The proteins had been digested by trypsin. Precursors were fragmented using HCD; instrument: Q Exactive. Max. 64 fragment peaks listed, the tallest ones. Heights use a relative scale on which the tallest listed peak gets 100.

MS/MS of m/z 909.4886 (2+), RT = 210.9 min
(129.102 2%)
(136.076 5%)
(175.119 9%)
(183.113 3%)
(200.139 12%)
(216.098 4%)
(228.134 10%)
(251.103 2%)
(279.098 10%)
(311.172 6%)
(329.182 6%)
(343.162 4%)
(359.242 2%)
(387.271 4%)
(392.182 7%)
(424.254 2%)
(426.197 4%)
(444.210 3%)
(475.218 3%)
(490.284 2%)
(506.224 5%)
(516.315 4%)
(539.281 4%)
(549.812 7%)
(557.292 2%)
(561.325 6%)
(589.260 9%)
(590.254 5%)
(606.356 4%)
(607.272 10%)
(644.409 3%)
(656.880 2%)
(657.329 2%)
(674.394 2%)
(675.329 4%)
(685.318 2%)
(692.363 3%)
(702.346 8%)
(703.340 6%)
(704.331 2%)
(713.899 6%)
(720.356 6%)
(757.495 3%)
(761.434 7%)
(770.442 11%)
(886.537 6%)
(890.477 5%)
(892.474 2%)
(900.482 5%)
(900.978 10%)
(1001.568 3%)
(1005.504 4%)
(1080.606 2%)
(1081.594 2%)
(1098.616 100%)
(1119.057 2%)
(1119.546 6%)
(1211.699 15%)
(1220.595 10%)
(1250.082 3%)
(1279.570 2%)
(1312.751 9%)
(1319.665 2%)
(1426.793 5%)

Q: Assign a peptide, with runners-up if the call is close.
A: YDLNTLPDELKELVR [near certain, 99%]

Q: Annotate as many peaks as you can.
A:
* 175.119 = y1
* 387.271 = y3
* 516.315 = y4
* 644.409 = y5
* 757.495 = y6
* 886.537 = y7
* 1001.568 = y8
* 1098.616 = y9
* 549.812 = y9 2+
* 1211.699 = y10
* 606.356 = y10 2+
* 1312.751 = y11
* 656.880 = y11 2+
* 1426.793 = y12
* 713.899 = y12 2+
* 770.442 = y13 2+
* 279.098 = b2
* 392.182 = b3
* 506.224 = b4
* 607.272 = b5
* 720.356 = b6
* 1080.606 = y9-H2O
* 1081.594 = y9-NH3
* 761.434 = y13-H2O 2+
* 589.260 = b5-H2O
* 702.346 = b6-H2O
* 251.103 = a2
* 692.363 = a6
* 900.482 = p-H2O 2+
* 900.978 = p-NH3 2+
* 216.098 = internal NT
* 311.172 = internal LNT-H2O
* 329.182 = internal LNT
* 444.210 = internal DLNT
* 136.076 = immonium Y
Probable second peptide in the scan: NLDM[Oxidation]SMVDKVEQVTNDESIAMALR, charge 3, m/z 909.10; its peaks: b2 228.134, b3 343.162, y3 359.242, y4 490.284, y8 890.477, y9 1005.504, y10 1119.546, y11 1220.595, y12 1319.665